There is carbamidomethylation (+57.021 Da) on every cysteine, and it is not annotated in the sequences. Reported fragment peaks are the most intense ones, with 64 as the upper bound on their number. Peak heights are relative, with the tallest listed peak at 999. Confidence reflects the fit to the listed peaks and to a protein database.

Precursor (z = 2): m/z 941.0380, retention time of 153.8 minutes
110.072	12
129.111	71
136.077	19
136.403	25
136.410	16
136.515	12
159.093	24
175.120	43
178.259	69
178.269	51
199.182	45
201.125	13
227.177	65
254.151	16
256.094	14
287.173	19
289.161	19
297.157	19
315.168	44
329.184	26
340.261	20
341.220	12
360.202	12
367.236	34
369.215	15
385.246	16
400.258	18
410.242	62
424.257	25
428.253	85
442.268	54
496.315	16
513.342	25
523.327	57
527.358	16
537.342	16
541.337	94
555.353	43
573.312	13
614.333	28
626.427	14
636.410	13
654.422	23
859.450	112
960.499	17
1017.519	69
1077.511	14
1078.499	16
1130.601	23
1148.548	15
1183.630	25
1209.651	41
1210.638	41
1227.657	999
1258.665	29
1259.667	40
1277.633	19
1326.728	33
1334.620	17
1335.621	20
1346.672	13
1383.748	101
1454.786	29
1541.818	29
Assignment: IIISAGVPLGTPGATNMLR
ID confidence: 0.50
Lower-ranked matches: IIISAGVPLGTPGATNMIR 0.50
These differ only by I and L, which have the same mass.
Ions assigned (first sequence): 175.120 -> y1; 199.182 -> a2; 201.125 -> internal IS; 227.177 -> b2; 254.151 -> internal GVP; 315.168 -> internal SAGV; 329.184 -> internal ISAG; 340.261 -> b3; 367.236 -> internal GVPL; 369.215 -> internal PLGT; 385.246 -> internal IISA; 527.358 -> a6; 537.342 -> b6-18; 555.353 -> b6; 614.333 -> y12^2; 626.427 -> a7; 636.410 -> b7-18; 654.422 -> b7; 859.450 -> y8; 960.499 -> y9; 1017.519 -> y10; 1130.601 -> y11; 1209.651 -> y12-18; 1210.638 -> y12-17; 1227.657 -> y12; 1326.728 -> y13; 1383.748 -> y14; 1454.786 -> y15; 1541.818 -> y16

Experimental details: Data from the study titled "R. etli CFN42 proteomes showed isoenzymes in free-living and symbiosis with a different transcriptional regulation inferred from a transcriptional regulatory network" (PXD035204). Source species: Rhizobium etli CFN 42. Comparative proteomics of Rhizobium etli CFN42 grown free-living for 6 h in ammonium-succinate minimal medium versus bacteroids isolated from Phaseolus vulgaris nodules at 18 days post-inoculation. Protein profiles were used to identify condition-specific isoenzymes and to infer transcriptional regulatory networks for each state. Proteins were cut into peptides with trypsin. Run on LTQ, fragmented with HCD.